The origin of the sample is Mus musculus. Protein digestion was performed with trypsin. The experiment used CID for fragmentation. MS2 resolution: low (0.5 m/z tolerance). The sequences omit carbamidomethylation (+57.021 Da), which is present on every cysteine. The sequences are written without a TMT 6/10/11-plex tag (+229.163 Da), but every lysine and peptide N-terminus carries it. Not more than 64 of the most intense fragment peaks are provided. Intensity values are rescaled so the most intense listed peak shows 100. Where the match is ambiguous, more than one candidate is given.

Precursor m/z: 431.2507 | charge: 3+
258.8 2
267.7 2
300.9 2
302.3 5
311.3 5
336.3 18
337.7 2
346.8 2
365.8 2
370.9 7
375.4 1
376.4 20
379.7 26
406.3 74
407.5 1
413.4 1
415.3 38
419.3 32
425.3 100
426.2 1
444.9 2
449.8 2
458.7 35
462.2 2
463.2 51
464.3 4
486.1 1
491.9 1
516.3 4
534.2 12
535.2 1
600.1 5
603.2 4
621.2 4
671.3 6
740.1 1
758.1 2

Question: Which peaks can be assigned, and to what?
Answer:
376.4 → y(1) +K
463.2 → y(2) +S
534.2 → y(3) +A
267.7 → y(3) 2+
621.2 → y(4) +S
311.3 → y(4) 2+
600.1 → b(4)
300.9 → b(4) 2+
671.3 → b(5) +A
336.3 → b(5) 2+
758.1 → b(6) +S
379.7 → b(6) 2+
458.7 → b(8) 2+ +AS
516.3 → y(3)-H2O
406.3 → b(7)-H2O 2+
415.3 → b(7) 2+ or b(2)
425.3 → p-H2O 3+
464.3 → y(2) 13C
535.2 → y(3) 13C

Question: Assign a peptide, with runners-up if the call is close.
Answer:
1) NAANASASK (99%)

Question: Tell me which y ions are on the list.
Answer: y1, y2, y3 and y4.

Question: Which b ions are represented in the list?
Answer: b4, b5, b6 and b8.

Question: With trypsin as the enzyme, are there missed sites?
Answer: None were missed.